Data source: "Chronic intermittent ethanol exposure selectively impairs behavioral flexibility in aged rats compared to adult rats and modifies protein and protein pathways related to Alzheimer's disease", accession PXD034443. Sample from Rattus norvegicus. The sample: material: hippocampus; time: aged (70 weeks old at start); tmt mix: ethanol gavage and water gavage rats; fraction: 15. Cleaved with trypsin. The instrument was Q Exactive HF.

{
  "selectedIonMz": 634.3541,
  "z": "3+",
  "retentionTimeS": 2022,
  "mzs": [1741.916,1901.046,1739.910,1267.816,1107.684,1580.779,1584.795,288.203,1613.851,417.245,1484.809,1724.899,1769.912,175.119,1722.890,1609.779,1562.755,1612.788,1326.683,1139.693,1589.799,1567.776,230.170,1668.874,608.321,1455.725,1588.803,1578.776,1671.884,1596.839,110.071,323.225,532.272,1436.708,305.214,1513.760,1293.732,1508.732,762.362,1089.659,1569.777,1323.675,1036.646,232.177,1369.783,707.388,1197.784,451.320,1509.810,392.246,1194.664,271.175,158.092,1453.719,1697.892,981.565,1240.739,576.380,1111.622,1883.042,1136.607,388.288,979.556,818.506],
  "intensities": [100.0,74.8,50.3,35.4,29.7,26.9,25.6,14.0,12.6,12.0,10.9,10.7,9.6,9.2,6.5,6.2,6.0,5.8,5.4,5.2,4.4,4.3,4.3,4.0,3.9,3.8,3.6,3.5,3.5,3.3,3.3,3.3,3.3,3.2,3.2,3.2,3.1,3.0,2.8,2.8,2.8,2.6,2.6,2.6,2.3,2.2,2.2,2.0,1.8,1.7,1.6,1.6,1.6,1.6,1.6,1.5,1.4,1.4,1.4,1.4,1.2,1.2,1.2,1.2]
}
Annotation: 175.119 is y1 +R | 288.203 is y2 +L | 417.245 is y3 +E | 532.272 is y4 +D | 762.362 is y6 +TE | 1194.664 is y7 +K[+304.2071] | 1293.732 is y8 +V | 1509.810 is y10 +SE | 392.246 is b1 +[+304.2071]-S | 608.321 is b3 +SE | 707.388 is b4 +V | 1139.693 is b5 +K[+304.2071] | 1240.739 is b6 +T | 1369.783 is b7 +E | 1484.809 is b8 +D | 1613.851 is b9 +E | 158.092 is y1-NH3 | 271.175 is y2-NH3 | 1901.046 is precursor | 305.214 is tag ion
Proposed sequence: [+304.2071]-SSEVK[+304.2071]TEDELR, probability 99%
Modified residues: a TMTpro tag on the N-terminus and a TMTpro tag on K5 | Monoisotopic mass: 1900.0399 Da | Bond coverage: 9 of 10 | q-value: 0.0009 | Peptide ends: one end was not made by the enzyme | Order taken from the database: S2-E3